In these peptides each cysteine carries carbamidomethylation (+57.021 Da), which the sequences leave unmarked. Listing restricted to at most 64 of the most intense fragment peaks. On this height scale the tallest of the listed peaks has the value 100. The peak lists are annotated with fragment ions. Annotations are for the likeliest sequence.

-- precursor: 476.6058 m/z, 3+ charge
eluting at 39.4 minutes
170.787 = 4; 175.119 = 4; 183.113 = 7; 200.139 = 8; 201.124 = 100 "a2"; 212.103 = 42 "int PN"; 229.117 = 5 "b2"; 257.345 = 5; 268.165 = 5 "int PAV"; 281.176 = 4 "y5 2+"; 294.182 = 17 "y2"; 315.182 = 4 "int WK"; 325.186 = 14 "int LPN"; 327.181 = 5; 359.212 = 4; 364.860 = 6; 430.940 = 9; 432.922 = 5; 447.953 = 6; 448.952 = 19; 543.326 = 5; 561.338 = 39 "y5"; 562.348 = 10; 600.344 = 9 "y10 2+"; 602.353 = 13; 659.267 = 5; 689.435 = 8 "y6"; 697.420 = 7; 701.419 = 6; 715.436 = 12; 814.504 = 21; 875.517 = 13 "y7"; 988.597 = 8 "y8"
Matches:
* DLPNIWKPAVFK	99%
Elemental formula: C70H106N16O16
Calculated monoisotopic mass: 1426.7973 Da
Intensity explained: 62%
Bonds covered: 6 of 11
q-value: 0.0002
Precursor neutral mass: 1426.796 Da

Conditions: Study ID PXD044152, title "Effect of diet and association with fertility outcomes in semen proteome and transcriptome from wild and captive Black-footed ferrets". The sample comes from Mustela nigripes. The sample: material: semen (pooled by diet group); method: C18 nanoLC 60 min, Orbitrap Exploris 480, data-dependent acquisition. Proteolysis was carried out with trypsin.